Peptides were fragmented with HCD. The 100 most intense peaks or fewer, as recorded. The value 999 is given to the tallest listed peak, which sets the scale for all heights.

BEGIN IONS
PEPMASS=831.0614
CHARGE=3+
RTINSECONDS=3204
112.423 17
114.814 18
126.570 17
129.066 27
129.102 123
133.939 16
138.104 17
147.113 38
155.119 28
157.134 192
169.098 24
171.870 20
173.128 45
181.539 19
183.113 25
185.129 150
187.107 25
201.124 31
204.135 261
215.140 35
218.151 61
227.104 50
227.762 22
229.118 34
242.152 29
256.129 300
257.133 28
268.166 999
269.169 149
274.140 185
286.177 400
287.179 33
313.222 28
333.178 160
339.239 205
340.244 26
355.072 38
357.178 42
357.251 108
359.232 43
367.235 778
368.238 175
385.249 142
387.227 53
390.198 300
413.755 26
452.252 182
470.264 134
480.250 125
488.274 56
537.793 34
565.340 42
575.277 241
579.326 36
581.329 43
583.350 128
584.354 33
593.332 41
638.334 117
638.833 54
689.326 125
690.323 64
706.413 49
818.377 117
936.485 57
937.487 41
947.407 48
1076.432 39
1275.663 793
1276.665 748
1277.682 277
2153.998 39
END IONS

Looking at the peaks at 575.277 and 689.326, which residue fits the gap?
Difference 114.049, in line with asparagine (N) (residue mass 114.043).

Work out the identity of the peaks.
129.102 y1-H2O
147.113 y1
187.107 y2-NH3
204.135 y2
256.129 b3-H2O
257.133 b3-H2O M+1
274.140 b3
333.178 y3
359.232 a4
387.227 b4
390.198 y4
470.264 b5-H2O
488.274 b5
575.277 y6
583.350 b6-H2O
584.354 b6-H2O M+1
689.326 y7
818.377 y8
947.407 y9
1076.432 y10

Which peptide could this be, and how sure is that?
{"SSVITIGDLVLDSDEEENGQGEGK": "secure"}

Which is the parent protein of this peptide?
TERF1-interacting nuclear factor 2 (TINF2, Q9BSI4), residues 384 to 407.

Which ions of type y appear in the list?
y1, y2, y3, y4, y6, y7, y8, y9 and y10.

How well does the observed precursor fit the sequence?
Theory gives m/z 831.0609; the error is then +0.6 ppm.

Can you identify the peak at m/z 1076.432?
m/z 1076.432 = y10; the last 10 residues (EEENGQGEGK), charge 1+.